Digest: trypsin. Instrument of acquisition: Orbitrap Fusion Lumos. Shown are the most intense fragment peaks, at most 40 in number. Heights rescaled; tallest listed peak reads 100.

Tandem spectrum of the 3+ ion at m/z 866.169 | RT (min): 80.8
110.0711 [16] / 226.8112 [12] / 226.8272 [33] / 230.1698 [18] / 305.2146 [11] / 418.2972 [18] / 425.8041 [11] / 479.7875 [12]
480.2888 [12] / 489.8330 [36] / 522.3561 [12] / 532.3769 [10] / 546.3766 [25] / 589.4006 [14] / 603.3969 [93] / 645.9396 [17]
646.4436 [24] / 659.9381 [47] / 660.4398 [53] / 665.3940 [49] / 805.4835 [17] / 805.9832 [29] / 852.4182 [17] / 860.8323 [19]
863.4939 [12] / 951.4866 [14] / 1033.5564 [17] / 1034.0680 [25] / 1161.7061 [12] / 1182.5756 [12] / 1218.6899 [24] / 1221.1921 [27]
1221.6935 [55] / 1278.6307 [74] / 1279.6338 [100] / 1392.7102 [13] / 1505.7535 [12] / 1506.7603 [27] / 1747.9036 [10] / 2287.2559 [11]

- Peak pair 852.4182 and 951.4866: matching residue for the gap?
  The interval measures 99.0684 and matches valine (V), residue mass 99.0684.

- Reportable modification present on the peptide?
  Yes. Modification entry: a TMTpro tag on the N-terminus and a TMTpro tag on K2.

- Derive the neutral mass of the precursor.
  2595.485 Da, i.e. (m/z − 1.00728) × 3.

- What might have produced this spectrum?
  (tmtpro)-IK(tmtpro)QINLPTEVSEAIYNR
Probability correct: 99%

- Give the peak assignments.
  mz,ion
305.21,whole tag
418.30,b1
425.80,b2^2
489.83,b3^2
546.38,b4^2
603.40,b5^2
659.94,b6^2
660.44,b6^2 iso1
852.42,y7
951.49,y8
1278.63,y11
1279.63,y11 iso1
1505.75,y13

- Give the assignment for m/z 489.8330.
  Peak at m/z 489.8330, assigned b3^2: the first 3 residues (IKQ), charge 2+.

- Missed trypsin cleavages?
  Total missed: 1 (after K2).